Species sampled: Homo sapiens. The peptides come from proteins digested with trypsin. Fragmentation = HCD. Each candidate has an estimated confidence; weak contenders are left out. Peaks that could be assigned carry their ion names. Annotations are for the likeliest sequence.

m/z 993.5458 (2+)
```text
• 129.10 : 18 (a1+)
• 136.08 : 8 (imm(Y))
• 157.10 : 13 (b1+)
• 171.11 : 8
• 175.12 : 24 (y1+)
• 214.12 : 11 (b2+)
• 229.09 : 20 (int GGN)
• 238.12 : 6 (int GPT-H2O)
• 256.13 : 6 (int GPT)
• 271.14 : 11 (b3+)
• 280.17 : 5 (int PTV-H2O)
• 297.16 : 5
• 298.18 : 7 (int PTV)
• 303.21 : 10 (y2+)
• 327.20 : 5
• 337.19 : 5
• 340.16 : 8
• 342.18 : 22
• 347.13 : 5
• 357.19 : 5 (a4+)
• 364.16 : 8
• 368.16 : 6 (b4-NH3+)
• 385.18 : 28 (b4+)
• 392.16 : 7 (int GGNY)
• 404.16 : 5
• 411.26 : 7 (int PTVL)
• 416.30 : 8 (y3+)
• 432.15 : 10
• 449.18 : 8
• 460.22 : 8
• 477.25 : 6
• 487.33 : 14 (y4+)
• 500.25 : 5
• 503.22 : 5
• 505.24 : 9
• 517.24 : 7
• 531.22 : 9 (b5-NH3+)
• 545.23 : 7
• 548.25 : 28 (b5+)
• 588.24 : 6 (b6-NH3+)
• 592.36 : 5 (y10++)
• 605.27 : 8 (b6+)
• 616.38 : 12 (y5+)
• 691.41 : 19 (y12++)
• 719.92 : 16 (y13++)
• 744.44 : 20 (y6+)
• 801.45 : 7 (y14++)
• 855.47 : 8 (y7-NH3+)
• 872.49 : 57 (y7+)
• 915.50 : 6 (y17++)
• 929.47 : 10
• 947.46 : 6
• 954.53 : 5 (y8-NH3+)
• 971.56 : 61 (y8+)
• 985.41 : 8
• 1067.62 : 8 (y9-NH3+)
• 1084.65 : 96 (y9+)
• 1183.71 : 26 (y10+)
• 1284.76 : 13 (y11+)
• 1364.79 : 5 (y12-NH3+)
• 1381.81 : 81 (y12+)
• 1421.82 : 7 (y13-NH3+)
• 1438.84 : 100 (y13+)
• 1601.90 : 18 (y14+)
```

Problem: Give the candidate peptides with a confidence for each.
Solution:
* [Carbamyl]-LGGNYGPTVLVQQEALKR (prob. 99%)

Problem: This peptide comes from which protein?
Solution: Branched-chain-amino-acid aminotransferase, mitochondrial (BCAT2, O15382), residues 230 to 247.

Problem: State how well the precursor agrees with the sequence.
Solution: Error +3.8 ppm vs. calculated m/z 993.5420.